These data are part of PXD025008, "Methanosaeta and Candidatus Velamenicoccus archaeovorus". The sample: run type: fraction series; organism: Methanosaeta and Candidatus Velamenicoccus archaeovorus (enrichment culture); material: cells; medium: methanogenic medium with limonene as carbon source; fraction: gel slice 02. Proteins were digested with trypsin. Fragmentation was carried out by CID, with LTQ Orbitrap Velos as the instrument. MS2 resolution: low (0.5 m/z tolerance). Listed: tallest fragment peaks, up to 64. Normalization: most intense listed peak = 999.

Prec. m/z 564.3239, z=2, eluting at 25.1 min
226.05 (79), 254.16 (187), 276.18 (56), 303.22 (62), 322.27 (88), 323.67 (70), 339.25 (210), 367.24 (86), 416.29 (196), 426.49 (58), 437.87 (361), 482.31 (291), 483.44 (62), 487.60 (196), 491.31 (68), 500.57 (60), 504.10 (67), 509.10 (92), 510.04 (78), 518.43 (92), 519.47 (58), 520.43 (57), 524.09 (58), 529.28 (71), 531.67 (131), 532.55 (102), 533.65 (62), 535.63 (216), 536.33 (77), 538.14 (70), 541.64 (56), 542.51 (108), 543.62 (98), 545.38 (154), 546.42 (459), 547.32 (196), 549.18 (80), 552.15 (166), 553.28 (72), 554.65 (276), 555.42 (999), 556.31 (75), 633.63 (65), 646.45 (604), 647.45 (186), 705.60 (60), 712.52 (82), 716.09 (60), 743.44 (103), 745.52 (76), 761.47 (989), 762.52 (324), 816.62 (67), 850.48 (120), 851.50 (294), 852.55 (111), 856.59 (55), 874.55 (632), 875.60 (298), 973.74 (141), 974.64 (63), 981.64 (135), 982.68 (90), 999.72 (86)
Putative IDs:
* GPVLDTEIRK, 99%
Elemental formula: C49H86N14O16
Monoisotopic mass: 1126.6346 Da
Bond coverage: 8 of 9
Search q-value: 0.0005
Order not shown by the fragments: G1-P2
Peak labels:
precursor-H2O²⁺	555.42
y6	761.47
y7	874.55
y5	646.45
y7²⁺	437.87
y6 13C	762.52
y7 13C	875.60
b5	482.31
a4	339.25
y8²⁺	487.60
y3	416.29
b3	254.16
y5 13C	647.45
y4	545.38
y8	973.74
b9	981.64
y6-H2O	743.44
b9 13C	982.68
b4	367.24
b7	712.52
y8 13C	974.64
y2	303.22
b5 13C	483.44
y7-H2O	856.59